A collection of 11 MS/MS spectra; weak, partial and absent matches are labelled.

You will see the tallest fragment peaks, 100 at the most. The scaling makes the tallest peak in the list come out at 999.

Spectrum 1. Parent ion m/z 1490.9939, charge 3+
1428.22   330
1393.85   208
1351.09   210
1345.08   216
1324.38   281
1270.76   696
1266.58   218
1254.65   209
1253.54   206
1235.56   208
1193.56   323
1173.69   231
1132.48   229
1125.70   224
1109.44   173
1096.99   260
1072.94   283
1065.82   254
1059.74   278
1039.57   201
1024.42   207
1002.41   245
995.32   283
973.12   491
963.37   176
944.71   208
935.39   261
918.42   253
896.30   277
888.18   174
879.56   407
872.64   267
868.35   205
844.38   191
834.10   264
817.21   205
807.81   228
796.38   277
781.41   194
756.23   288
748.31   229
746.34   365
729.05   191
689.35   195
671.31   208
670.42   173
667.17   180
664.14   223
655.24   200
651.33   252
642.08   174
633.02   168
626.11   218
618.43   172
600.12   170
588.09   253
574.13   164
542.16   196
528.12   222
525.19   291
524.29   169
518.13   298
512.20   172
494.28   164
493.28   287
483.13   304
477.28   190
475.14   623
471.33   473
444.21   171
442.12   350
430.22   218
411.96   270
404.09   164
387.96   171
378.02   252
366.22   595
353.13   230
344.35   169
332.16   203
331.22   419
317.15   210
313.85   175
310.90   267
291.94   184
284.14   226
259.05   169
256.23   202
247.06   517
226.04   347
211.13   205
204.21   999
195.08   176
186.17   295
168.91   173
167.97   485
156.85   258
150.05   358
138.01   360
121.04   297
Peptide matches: no reliable match

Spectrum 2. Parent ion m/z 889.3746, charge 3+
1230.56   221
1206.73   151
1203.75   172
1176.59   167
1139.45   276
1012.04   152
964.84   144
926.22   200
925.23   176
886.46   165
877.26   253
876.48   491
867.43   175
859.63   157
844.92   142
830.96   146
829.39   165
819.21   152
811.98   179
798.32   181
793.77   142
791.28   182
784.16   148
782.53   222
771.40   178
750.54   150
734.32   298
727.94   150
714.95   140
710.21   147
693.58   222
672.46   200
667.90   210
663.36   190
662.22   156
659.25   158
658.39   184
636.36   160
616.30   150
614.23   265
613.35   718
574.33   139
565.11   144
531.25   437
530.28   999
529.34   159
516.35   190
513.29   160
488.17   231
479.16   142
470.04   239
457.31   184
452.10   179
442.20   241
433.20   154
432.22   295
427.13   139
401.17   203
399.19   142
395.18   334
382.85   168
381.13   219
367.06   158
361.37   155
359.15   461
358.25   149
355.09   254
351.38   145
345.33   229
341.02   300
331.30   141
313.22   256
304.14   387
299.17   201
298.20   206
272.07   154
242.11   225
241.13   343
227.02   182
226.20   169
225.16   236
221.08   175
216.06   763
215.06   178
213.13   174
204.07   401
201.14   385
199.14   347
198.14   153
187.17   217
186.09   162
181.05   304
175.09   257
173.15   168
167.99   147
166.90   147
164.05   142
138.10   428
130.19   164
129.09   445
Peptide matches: not identified

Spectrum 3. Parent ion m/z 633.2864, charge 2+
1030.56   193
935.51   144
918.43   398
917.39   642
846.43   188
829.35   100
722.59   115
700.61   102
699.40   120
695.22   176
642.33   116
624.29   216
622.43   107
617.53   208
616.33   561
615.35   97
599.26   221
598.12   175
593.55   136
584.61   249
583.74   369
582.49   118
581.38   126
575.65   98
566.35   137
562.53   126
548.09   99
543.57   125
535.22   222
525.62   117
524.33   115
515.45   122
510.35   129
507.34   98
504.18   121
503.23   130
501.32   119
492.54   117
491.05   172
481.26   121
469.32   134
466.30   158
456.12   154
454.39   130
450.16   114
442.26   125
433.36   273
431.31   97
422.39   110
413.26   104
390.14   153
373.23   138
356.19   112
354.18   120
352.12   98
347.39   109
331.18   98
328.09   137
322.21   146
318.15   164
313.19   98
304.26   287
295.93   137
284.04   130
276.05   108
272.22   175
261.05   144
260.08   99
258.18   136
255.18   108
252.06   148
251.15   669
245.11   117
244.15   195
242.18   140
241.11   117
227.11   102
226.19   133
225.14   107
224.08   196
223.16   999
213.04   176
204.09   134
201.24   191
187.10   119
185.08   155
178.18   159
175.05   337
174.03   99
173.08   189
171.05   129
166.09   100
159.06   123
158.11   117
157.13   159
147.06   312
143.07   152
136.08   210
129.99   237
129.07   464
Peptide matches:
1. HIAFT(ph)PESQR, very high
What each peak is:
157.13: y(1)-H2O
175.05: y(1)
223.16: a(2)
251.15: b(2)
304.26: b(3)-H2O
322.21: b(3)
390.14: y(3)
469.32: b(4)
616.33: y(5)
624.29: p-H2O++
699.40: y(6)-H3PO4
846.43: y(7)-H3PO4
917.39: y(8)-H3PO4
918.43: y(8)-H3PO4 iso1
1030.56: y(9)-H3PO4

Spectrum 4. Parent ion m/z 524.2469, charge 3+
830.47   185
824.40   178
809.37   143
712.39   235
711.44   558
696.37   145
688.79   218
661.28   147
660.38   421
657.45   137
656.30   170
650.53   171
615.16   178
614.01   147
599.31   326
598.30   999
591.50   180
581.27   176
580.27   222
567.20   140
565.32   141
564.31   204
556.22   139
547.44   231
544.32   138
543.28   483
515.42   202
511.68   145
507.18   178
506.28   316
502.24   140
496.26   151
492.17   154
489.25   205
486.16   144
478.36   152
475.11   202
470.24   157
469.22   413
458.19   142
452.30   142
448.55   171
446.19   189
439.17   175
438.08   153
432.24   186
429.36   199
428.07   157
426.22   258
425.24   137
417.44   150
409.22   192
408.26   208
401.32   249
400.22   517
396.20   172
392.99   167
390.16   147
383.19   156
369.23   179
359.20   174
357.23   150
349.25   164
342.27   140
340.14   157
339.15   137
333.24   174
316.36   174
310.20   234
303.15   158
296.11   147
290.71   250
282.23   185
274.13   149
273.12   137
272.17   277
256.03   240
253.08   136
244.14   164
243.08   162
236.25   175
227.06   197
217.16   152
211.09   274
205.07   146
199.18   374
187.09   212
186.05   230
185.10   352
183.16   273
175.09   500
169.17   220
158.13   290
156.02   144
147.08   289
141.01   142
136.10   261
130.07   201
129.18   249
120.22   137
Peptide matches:
1. NAGFTSALLES(ph)PQR, very high
What each peak is:
120.22: imm F
158.13: a(2) or y(1)-NH3
175.09: y(1)
243.08: b(3)
303.15: y(2)
390.16: b(4)
400.22: y(3)
469.22: y(4)-H3PO4
470.24: y(4)-H3PO4 iso1
567.20: y(4)
591.50: y(10)++
598.30: y(5)-H3PO4
599.31: y(5)-H3PO4 iso1
696.37: y(5)
711.44: y(6)-H3PO4
712.39: y(6)-H3PO4 iso1
809.37: y(6)

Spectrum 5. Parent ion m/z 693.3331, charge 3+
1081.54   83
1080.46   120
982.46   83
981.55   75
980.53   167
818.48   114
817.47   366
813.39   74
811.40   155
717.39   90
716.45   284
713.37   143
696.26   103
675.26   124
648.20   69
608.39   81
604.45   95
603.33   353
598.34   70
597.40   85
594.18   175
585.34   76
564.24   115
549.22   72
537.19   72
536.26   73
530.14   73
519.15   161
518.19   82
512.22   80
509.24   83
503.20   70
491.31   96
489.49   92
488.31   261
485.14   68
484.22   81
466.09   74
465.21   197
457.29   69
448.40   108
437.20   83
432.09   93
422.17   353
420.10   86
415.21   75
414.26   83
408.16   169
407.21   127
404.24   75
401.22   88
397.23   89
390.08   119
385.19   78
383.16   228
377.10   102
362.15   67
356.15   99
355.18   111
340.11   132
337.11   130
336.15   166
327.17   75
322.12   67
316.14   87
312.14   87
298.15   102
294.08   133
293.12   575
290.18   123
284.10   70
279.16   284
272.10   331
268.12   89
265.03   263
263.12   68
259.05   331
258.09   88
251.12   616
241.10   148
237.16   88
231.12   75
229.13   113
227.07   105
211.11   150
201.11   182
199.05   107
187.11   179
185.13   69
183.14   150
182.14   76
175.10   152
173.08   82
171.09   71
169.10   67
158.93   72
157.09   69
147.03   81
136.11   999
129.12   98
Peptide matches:
1. RTSS(ph)IADEGTYTLDSILR, low
2. RTS(ph)SIADEGTYTLDSILR, very low
3. RT(ph)SSIADEGTYTLDSILR, very low
The peaks do not settle the modification site.
What each peak is (top candidate):
129.12: a(1)
136.11: imm Y
157.09: y(1)-H2O
173.08: b(3)++
175.10: y(1)
201.11: y(3)++
241.10: b(2)-NH3
258.09: b(2)
327.17: b(3)-H2O
401.22: y(3)
414.26: b(4)-H3PO4
422.17: b(8)-H3PO4++
484.22: a(4)
488.31: y(4)
489.49: y(4) iso1
512.22: b(4)
585.34: y(5)-H2O
603.33: y(5)
604.45: y(5) iso1
696.26: b(6)
713.37: b(7)-H3PO4
716.45: y(6)
717.39: y(6) iso1
811.40: b(7)
817.47: y(7)
818.48: y(7) iso1
980.53: y(8)
981.55: y(8) iso1
1080.46: b(10)-H2O

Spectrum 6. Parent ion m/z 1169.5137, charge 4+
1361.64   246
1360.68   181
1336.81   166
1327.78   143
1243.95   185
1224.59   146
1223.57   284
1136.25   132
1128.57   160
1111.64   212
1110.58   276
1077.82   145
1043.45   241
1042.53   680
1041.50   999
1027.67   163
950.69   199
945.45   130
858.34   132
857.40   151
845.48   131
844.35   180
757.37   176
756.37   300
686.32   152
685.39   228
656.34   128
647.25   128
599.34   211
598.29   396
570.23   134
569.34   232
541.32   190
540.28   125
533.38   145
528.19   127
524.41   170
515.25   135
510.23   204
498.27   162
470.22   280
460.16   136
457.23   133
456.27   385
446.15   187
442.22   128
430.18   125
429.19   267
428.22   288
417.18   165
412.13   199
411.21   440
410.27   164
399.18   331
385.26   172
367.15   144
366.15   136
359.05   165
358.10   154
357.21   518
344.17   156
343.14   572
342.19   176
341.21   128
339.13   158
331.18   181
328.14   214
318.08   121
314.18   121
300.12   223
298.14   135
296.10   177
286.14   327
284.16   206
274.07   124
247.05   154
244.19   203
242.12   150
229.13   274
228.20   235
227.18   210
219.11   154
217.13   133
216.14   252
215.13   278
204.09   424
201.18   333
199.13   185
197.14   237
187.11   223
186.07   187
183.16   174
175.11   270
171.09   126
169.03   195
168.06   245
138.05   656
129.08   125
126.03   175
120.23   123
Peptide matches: unidentified

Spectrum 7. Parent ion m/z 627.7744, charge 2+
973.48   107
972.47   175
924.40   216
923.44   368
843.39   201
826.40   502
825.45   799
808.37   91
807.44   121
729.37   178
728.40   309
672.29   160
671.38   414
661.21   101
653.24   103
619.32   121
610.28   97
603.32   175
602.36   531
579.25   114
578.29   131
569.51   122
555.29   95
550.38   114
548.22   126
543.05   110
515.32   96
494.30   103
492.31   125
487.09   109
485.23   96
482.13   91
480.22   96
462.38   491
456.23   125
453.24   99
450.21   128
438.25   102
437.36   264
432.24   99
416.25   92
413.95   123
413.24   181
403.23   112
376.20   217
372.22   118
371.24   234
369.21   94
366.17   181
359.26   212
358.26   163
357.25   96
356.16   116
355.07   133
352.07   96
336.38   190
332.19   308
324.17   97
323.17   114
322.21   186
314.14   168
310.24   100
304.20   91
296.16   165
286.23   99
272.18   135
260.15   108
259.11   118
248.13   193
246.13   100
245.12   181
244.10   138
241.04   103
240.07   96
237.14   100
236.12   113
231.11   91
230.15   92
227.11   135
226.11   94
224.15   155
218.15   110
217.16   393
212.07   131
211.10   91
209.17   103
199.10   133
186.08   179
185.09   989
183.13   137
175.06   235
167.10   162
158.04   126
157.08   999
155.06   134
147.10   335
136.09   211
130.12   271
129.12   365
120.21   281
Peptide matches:
1. SPFPGS(ph)PEQTK, very high
What each peak is:
120.21: imm F
129.12: y(1)-H2O
147.10: y(1)
157.08: a(2)
167.10: b(2)-H2O
185.09: b(2)
230.15: y(2)-H2O
248.13: y(2)
304.20: a(3)
314.14: b(3)-H2O
332.19: b(3)
358.26: y(3)-H2O
376.20: y(3)
462.38: y(8)++
555.29: b(6)-H3PO4
602.36: y(5)
603.32: y(5) iso1
653.24: b(6)
671.38: y(6)-H3PO4
672.29: y(6)-H3PO4 iso1
728.40: y(7)-H3PO4
729.37: y(7)-H3PO4 iso1
825.45: y(8)-H3PO4
923.44: y(8)
924.40: y(8) iso1
972.47: y(9)-H3PO4
973.48: y(9)-H3PO4 iso1

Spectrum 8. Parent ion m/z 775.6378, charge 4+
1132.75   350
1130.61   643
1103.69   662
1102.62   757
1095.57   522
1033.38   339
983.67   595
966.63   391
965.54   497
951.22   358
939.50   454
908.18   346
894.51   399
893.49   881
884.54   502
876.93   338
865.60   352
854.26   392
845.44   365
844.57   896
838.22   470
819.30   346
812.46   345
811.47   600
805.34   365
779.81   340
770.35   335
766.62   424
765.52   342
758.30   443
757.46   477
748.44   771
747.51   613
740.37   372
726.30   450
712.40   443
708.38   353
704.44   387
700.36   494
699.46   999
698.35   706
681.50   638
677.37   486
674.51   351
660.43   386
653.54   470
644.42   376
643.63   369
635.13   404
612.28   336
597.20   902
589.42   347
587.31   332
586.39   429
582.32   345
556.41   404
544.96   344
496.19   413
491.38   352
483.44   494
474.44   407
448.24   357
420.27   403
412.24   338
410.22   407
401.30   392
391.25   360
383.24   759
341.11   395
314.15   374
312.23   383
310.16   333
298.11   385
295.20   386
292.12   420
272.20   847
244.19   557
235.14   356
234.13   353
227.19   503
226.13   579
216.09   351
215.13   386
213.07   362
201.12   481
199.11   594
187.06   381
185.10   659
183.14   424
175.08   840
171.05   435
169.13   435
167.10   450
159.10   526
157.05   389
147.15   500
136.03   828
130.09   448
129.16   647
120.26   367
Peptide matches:
1. LRPQSVQSSFPSPPS(ph)PSSDVQLTTLAHR, very low
2. LRPQSVQSSFPSPPSPSS(ph)DVQLTTLAHR, very low
3. LRPQSVQSSFPSPPSPS(ph)SDVQLTTLAHR, very low
4. LRPQSVQSSFPS(ph)PPSPSSDVQLTTLAHR, very low
The peaks do not settle the modification site.
What each peak is (top candidate):
175.08: y(1)
312.23: y(2)
383.24: y(3)
496.19: y(4)
582.32: b(5)
681.50: b(6)
698.35: y(6)
811.47: y(7)
812.46: y(7) iso1
893.49: y(16)++
939.50: y(8)
1102.62: y(20)++
1130.61: b(10)

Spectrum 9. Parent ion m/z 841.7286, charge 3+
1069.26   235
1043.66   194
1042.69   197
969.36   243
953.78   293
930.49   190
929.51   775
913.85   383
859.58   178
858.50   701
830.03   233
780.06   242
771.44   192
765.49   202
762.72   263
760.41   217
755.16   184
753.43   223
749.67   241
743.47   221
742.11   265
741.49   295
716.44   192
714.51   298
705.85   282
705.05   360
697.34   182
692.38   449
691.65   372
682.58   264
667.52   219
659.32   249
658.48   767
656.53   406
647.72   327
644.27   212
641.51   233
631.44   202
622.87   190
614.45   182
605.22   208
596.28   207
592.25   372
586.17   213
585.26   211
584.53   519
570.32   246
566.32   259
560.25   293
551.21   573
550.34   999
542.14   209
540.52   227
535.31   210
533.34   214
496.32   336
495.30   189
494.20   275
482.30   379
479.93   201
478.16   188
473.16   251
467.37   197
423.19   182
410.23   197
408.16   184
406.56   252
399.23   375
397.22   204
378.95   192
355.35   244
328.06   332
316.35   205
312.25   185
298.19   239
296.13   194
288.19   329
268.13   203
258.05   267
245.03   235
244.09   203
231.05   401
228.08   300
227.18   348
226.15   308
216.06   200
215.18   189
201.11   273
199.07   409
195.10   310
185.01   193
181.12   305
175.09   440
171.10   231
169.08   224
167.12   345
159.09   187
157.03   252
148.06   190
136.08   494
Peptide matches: no reliable match

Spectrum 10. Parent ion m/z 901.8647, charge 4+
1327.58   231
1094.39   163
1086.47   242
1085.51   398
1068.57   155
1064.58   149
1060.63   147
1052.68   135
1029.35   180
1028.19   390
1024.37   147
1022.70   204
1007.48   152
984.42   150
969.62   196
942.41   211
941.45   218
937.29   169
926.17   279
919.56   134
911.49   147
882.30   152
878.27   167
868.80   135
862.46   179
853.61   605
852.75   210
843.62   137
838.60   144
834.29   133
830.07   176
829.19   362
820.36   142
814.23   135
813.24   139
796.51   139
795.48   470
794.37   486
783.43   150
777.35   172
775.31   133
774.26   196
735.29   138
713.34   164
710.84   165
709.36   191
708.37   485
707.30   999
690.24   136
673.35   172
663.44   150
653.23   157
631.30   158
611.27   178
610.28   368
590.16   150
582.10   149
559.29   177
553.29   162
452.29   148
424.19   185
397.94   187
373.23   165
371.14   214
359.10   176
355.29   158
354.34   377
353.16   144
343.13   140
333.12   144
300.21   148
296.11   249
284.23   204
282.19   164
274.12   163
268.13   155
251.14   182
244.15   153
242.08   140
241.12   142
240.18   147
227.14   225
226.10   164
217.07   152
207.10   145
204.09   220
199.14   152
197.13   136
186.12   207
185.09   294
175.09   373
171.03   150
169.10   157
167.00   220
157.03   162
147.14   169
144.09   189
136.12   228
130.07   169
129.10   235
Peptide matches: not identified

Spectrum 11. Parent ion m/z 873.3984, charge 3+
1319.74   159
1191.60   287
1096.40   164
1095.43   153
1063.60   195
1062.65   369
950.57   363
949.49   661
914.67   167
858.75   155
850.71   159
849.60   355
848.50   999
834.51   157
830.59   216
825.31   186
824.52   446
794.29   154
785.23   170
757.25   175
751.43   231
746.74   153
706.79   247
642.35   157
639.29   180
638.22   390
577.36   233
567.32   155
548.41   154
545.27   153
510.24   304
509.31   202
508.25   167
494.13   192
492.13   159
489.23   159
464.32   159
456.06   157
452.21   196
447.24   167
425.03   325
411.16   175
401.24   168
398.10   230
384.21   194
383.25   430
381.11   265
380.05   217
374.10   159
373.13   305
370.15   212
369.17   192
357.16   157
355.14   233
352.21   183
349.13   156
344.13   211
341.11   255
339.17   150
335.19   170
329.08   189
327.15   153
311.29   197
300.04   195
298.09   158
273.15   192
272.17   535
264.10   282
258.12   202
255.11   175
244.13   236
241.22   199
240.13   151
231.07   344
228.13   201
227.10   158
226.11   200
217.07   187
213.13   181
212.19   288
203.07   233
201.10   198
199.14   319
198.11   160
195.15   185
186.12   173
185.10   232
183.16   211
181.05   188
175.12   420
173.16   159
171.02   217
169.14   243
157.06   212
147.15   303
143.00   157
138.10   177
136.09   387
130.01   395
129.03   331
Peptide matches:
1. EST(ph)FLDEGPNEQEITPLQHTPR, moderate
2. ES(ph)TFLDEGPNEQEITPLQHTPR, very low
The peaks do not settle the modification site.
What each peak is (top candidate):
157.06: y(1)-H2O
175.12: y(1)
217.07: b(2)
255.11: y(2)-NH3
272.17: y(2)
300.04: b(3)-H3PO4
355.14: y(3)-H2O
370.15: a(3)
373.13: y(3)
380.05: b(3)-H2O
398.10: b(3)
447.24: b(4)-H3PO4
510.24: y(4)
638.22: y(5)
639.29: y(5) iso1
751.43: y(6)
830.59: y(14)++ or y(21)+++
848.50: y(7)
849.60: y(7) iso1
949.49: y(8)
950.57: y(8) iso1
1062.65: y(9)
1063.60: y(9) iso1
1191.60: y(10)
1319.74: y(11)

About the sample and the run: Material from Mus musculus was analysed. Analysis was carried out on Orbitrap Fusion Lumos. Low-resolution MS/MS; allow 0.5 m/z on fragment masses.